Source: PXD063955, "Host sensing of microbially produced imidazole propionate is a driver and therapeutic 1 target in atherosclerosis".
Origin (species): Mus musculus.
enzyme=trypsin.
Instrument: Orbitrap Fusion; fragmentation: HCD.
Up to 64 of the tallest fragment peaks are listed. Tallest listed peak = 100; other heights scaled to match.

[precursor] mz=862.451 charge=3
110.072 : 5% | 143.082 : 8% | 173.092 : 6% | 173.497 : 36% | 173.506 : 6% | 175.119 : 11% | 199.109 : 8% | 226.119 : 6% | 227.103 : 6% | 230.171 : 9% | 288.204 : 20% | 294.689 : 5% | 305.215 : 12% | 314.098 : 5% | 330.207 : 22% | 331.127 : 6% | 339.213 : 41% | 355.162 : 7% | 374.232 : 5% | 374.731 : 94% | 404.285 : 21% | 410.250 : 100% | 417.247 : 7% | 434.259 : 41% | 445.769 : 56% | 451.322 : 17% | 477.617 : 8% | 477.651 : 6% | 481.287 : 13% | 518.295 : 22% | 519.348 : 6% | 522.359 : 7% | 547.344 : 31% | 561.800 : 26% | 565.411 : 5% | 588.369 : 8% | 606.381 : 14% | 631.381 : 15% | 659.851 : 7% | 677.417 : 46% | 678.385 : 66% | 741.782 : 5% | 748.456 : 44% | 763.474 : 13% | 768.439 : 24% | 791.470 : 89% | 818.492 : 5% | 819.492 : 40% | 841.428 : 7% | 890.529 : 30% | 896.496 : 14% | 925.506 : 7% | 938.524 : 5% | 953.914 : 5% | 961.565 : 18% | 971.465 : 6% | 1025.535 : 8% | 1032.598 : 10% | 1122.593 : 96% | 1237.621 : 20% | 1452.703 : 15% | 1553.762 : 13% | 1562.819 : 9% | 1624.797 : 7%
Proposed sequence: [+304.2071]-VTTAAAAAATSQDPEQHLTELR (90%)
Modifications: a TMTpro tag on the N-terminus
Calculated monoisotopic mass: 2584.3417 Da
Intensity explained: 44%
Cleavages seen: 19 of 21
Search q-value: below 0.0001
Measured neutral mass: 2584.331 Da
Marked peaks:
  175.12 y1
  288.20 y2
  417.25 y3
  518.30 y4
  631.38 y5
  768.44 y6
  896.50 y7
  1025.54 y8
  1122.59 y9
  561.80 y9++
  1237.62 y10
  1452.70 y12
  1553.76 y13
  1624.80 y14
  404.29 b1
  606.38 b3
  677.42 b4
  748.46 b5
  819.49 b6
  890.53 b7
  961.57 b8
  1032.60 b9
  588.37 b3-H2O
  143.08 internal AA
  173.09 internal TA
  199.11 internal PE-CO
  227.10 internal PE
  331.13 internal SQD
  355.16 internal PEQ
  110.07 immonium H
  305.22 intact tag